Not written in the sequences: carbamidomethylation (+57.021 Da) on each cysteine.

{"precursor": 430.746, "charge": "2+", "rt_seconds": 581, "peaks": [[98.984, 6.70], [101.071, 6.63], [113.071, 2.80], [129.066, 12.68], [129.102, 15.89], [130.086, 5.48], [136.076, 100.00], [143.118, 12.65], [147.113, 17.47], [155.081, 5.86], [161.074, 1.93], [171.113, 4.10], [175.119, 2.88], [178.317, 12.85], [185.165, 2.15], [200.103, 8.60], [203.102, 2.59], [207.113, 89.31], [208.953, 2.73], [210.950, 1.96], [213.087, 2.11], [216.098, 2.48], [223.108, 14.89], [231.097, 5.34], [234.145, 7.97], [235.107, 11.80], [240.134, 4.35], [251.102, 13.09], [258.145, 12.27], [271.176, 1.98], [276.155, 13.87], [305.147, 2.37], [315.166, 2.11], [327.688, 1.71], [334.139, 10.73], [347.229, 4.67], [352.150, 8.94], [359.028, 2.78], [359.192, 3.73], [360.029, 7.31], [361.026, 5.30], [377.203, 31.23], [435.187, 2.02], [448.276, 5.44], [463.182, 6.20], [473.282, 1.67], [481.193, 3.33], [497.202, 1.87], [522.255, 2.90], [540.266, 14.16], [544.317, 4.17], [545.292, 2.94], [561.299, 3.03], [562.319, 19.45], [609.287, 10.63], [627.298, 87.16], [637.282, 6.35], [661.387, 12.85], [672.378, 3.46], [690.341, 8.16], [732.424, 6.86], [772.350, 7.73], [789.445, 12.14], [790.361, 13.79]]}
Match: AGAVNTLSK
Confidence in the match: 0.99
Elemental formula: C36H65N11O13
Matched intensity: 19%
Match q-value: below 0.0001
Order not fixed by the main ion series: none
Marked peaks: 101.071: a2, 129.066: b2, 129.102: y1-18, 130.086: y1-17, 147.113: y1, 200.103: b3, 234.145: y2, 347.229: y3, 448.276: y4, 545.292: y5-17, 562.319: y5, 661.387: y6, 732.424: y7, 789.445: y8
Apparently also in the isolation window: AYSYTEK (2+), giving 235.107: b2, 276.155: y2, 377.203: y3, 540.266: y4, 627.298: y5, 790.361: y6

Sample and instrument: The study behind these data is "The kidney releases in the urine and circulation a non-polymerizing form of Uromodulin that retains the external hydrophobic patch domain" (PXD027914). Sample details: organism: Homo sapiens; method: Orbitrap Fusion Lumos, trypsin digest, EThcD. Proteolysis was carried out with trypsin. Dissociation method: HCD.